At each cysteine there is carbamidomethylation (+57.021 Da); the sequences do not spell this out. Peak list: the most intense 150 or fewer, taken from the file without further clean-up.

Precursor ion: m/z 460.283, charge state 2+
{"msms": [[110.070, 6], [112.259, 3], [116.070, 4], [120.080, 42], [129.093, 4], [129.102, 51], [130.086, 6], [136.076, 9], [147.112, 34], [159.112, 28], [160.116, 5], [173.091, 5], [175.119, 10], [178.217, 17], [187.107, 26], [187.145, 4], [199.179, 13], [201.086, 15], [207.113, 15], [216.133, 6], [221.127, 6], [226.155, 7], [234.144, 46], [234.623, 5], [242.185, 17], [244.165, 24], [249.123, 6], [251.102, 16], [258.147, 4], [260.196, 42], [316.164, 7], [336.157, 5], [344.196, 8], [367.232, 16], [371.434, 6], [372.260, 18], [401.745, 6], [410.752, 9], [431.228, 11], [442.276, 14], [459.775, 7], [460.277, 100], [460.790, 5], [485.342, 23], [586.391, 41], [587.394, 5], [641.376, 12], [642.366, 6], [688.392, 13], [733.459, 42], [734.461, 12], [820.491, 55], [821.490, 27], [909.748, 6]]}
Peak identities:
- imm F, 120.080
- y1-H2O, 129.102
- y1-NH3, 130.086
- y1, 147.112
- a2, 159.112
- a2 iso1, 160.116
- b2, 187.107
- int. FT-CO, 221.127
- y2-H2O, 226.155
- int. IK, 242.185
- y2, 244.165
- int. FT, 249.123
- b3-H2O, 316.164
- int. SFT, 336.157
- y6^2, 367.232
- y3, 372.260
- y7-H2O^2, 401.745
- y7^2, 410.752
- y4, 485.342
- y5, 586.391
- y5 iso1, 587.394
- y6, 733.459
- y6 iso1, 734.461
- y7, 820.491
- y7 iso1, 821.490
Leading candidate: VSFTIKPK, 99%
Modified residues: none | Molecular formula: C44H74N10O11 | Theoretical neutral mass: 918.5539 Da | Bonds covered: 7 of 7 | Organism: Homo sapiens | Order taken from the database: none

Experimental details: The material is from Homo sapiens. Conditions of this sample: material: retinal pigment epithelium, organelle-enriched fraction; clinical group: no AMD (Minnesota Grading System stage 1). Enzymatic digestion was performed using trypsin. The measurements were made on Orbitrap Fusion Lumos.